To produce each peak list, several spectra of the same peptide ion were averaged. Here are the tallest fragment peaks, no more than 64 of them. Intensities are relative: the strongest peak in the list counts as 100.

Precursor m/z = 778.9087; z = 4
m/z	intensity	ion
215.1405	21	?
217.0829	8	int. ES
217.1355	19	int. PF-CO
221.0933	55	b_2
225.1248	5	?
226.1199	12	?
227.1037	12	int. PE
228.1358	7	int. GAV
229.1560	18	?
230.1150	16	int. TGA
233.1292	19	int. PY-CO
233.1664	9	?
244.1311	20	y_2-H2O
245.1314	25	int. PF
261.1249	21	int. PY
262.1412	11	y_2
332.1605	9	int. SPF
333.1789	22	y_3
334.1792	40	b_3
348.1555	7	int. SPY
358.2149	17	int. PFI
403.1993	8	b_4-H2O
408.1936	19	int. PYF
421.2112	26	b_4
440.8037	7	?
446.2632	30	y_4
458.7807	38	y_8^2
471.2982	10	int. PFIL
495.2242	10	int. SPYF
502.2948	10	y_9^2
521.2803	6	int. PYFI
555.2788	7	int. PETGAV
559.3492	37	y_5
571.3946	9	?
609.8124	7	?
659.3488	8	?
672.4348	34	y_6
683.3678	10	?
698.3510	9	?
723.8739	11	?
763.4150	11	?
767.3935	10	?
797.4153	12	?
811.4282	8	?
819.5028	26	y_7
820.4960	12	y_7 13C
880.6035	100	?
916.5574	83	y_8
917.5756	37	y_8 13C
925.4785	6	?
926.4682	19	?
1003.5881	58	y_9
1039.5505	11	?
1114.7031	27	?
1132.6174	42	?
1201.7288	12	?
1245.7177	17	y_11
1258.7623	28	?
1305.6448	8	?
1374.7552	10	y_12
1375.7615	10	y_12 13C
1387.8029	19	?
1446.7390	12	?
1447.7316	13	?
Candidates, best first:
1. GYLSPYFIN[Deamidated]KPETGAVELESPFILLADK (prob. 0.99)
Molecular formula: C147H222N30O44; Theoretical neutral mass: 3111.6056 Da; Bond coverage: 13 of 27; From protein: Chaperonin GroEL (groEL, P0A6F5); Residues: 198-225; Species: Escherichia coli

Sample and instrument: The sample originates from Escherichia coli. Precursor fragmentation: HCD.